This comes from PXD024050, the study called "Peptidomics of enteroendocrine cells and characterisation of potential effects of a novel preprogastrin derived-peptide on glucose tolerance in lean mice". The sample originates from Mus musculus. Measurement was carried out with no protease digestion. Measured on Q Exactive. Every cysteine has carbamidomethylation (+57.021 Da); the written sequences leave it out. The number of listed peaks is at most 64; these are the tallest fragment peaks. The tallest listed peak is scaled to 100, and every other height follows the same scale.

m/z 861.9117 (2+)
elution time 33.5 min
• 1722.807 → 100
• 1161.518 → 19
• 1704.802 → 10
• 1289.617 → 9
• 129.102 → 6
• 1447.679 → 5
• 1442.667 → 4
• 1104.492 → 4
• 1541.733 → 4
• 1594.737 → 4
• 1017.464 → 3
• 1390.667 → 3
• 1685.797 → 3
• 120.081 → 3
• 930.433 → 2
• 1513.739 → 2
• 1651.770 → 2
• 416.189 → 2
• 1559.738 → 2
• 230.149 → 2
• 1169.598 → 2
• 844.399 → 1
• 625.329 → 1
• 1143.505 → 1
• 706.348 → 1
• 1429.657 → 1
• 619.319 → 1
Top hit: AGFGTKGSSSSMTSRVY [99%]
Molecular formula: C72H115N21O26S | Theoretical neutral mass: 1721.8043 Da | Precursor error: +2.6 ppm | Cleavages seen: 12 of 16 | Protein's organism: Mus musculus | Neutral mass: 1721.809 Da | Order not fixed by the main ion series: S10-M12, T13-R15
Fragment annotation:
• 1722.807 → 100 <p>
• 1161.518 → 19 <y11>
• 1704.802 → 10 <?>
• 1289.617 → 9 <y12>
• 129.102 → 6 <?>
• 1447.679 → 5 <y14>
• 1442.667 → 4 <b15>
• 1104.492 → 4 <y10>
• 1541.733 → 4 <b16>
• 1594.737 → 4 <y15>
• 1017.464 → 3 <y9>
• 1390.667 → 3 <y13>
• 1685.797 → 3 <?>
• 120.081 → 3 <Imm-F>
• 930.433 → 2 <y8>
• 1513.739 → 2 <a16>
• 1651.770 → 2 <y16>
• 416.189 → 2 <b5-H2O>
• 1559.738 → 2 <?>
• 230.149 → 2 <?>
• 1169.598 → 2 <?>
• 844.399 → 1 <?>
• 625.329 → 1 <y5>
• 1143.505 → 1 <y11-H2O>
• 706.348 → 1 <b8>
• 1429.657 → 1 <?>
• 619.319 → 1 <b7>